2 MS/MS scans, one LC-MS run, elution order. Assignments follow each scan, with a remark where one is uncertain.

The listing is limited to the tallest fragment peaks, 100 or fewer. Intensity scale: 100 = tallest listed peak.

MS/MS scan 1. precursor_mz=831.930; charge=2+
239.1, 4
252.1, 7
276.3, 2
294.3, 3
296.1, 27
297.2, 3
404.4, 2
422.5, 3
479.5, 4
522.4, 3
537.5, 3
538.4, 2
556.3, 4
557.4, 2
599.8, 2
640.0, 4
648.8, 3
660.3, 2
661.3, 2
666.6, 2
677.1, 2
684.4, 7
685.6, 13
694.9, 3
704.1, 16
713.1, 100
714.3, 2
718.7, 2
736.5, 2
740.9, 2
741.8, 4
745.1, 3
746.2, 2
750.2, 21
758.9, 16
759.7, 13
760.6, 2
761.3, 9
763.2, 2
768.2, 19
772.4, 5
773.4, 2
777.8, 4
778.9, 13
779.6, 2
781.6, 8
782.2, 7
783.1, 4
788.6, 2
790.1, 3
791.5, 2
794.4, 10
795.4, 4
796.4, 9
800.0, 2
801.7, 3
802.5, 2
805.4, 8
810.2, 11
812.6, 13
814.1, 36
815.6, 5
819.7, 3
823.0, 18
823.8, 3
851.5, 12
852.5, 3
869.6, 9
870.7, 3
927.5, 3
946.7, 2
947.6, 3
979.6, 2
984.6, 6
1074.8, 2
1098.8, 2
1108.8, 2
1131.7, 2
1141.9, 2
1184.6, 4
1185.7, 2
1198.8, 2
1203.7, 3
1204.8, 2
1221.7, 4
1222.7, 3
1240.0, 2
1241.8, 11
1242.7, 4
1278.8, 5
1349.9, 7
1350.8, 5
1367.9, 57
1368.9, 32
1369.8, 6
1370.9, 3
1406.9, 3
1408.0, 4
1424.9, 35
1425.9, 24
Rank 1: THPETLDK[Carbamidomethyl]FDKFK
Reliability: 45%
Alternative assignments: THPE[Carbamidomethyl]TLDKFDKFK - 15%; THPETLD[Carbamidomethyl]KFDKFK - 10%
Positional isomers that this scan does not fully resolve.
Fragment matches, taking the likeliest candidate: y2+ = 294.3; y3+ = 422.5; y4+ = 537.5; y5+ = 684.4; y6+ = 869.6; y7+ = 984.6; y9+ = 1198.8; y11+ = 1424.9; y11++ = 713.1; y12++ = 781.6; b2+ = 239.1; b7+ = 794.4; b8+ = 979.6; b10+ = 1241.8; b11++ = 685.6; b12++ = 758.9; y6-H2O+ = 851.5; y11-H2O+ = 1406.9; y11-H2O++ = 704.1; b9-H2O+ = 1108.8; b12-H2O++ = 750.2; prec-H2O++ = 823.0; b7+ isotope = 795.4; y6+ isotope = 870.7; b10+ isotope = 1242.7; y11+ isotope = 1425.9

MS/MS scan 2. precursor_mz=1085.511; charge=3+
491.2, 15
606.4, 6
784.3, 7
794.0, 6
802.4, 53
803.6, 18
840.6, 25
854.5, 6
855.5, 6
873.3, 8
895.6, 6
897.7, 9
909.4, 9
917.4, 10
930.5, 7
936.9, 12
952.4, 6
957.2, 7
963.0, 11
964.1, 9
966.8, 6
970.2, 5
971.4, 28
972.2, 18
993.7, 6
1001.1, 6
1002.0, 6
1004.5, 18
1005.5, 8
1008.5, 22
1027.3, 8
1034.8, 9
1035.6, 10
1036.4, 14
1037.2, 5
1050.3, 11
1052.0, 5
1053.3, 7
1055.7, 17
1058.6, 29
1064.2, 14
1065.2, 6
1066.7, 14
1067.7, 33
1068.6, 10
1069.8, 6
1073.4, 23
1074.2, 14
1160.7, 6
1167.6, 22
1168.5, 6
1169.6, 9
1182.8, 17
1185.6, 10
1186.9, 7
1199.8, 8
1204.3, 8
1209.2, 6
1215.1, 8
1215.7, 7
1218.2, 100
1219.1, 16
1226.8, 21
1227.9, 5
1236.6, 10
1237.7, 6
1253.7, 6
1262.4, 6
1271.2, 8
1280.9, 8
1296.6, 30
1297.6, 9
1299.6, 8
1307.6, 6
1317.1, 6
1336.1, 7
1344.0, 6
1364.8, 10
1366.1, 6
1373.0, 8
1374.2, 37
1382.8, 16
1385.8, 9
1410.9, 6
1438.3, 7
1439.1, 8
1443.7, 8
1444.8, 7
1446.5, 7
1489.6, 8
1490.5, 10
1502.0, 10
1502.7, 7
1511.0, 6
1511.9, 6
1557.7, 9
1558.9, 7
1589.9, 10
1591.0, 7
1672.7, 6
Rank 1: QFSANDKVYTVEKADNFEYSDPVDGSISK with an M+1 precursor
Reliability: 85%
Matched intensity: 28%; Bond coverage: 16 of 28
Fragment matches: y5+ = 491.2; y6+ = 606.4; y8+ = 802.4; y9+ = 917.4; y10+ = 1004.5; y11+ = 1167.6; y12+ = 1296.6; y13+ = 1443.7; y14+ = 1557.7; y15+ = 1672.7; y17++ = 936.9; y18++ = 1001.1; y19++ = 1050.3; y21++ = 1182.8; y26++ = 1446.5; y27++ = 1489.6; b11+ = 1253.7; b21++ = 1226.8; y8-H2O+ = 784.3; b11-NH3+ = 1236.6; b12-H2O+ = 1364.8; y10+ isotope = 1005.5; y11+ isotope = 1168.5; b11-NH3+ isotope = 1237.7; y12+ isotope = 1297.6; y13+ isotope = 1444.8; y14+ isotope = 1558.9

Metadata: Source species: Mus musculus. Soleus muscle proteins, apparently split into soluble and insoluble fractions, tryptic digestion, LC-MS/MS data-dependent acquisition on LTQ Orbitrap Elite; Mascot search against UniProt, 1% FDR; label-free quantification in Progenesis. Digestion of the proteins employed trypsin. Fragmentation was carried out by CID, with LTQ Orbitrap Elite as the instrument. Low-resolution MS/MS; allow 0.5 m/z on fragment masses.